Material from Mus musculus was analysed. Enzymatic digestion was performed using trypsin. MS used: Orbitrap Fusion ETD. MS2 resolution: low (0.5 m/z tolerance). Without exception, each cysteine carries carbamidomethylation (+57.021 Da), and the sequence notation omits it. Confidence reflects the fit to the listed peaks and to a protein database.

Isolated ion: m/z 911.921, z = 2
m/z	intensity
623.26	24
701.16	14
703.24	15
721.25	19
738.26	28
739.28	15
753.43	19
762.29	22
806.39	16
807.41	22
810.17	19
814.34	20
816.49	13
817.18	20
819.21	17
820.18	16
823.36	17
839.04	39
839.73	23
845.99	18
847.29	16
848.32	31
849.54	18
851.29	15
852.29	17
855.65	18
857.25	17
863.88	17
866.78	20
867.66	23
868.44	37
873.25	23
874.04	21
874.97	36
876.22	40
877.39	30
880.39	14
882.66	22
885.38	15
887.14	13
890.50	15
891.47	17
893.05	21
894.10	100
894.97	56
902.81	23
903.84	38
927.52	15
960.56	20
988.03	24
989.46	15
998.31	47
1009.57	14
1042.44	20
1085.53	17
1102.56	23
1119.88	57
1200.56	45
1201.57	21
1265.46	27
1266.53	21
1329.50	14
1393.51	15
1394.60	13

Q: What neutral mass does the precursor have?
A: Subtract 1.00728 from the m/z and multiply the result by 2: 1821.827 Da.

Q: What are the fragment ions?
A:
ion	m/z
y5	623.26
y6 +D	738.26
y7 +I	851.29
y9 +NH	1102.56
y10 +Y	1265.46
y11 +K	1393.51
b9	1085.53
b10 +D	1200.56
b11 +E	1329.50
b14++ +SEM	839.04
b6-H2O	703.24
b6 or y6-NH3	721.25
precursor-H2O++	902.81
precursor-NH3++	903.84
y6 isotope	739.28
b10 isotope	1201.57
y10 isotope	1266.53
y11 isotope	1394.60

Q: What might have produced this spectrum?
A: GKDEKYNHIDESEMK (confidence 99%)